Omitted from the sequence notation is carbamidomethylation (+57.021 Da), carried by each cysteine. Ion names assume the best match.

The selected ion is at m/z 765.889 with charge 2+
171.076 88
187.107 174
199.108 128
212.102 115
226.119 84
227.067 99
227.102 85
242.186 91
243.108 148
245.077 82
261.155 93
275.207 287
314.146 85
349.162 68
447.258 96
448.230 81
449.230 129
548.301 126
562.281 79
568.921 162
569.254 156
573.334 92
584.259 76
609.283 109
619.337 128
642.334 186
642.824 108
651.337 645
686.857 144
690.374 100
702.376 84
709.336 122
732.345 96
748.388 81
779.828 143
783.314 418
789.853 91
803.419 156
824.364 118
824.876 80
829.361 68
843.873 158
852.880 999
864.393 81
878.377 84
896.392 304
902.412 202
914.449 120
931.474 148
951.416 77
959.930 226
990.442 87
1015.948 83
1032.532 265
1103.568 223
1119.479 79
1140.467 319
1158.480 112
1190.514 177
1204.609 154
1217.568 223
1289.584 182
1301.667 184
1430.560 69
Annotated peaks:
651.34 y12 2+
1032.53 y9
1103.57 y10
642.33 y12-H2O 2+
1301.67 y12
803.42 y7
1204.61 y11
931.47 y8
686.86 y13 2+
914.45 y8-NH3
212.10 b3-H2O
642.82 y12-NH3 2+
261.16 y2
573.33 y5
702.38 y6
Peptide candidates:
1. ASAPTATQTEALQNK: confident, 99%
PTMs: none
Chemical formula: C63H107N19O25
Share of listed intensity explained: 27%
Backbone bonds with an ion: 10 of 14
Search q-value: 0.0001
Observed mass: 1529.763 Da

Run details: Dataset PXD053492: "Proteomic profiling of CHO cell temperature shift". The origin of the sample is Cricetulus griseus. Sample details: strain: CHO-K1 (monoclonal antibody producing); material: cells; medium: SFM-II; treatment: 37 °C (no shift). Proteins were proteolysed with trypsin. The instrument in this experiment was Orbitrap Eclipse; ions were fragmented by HCD.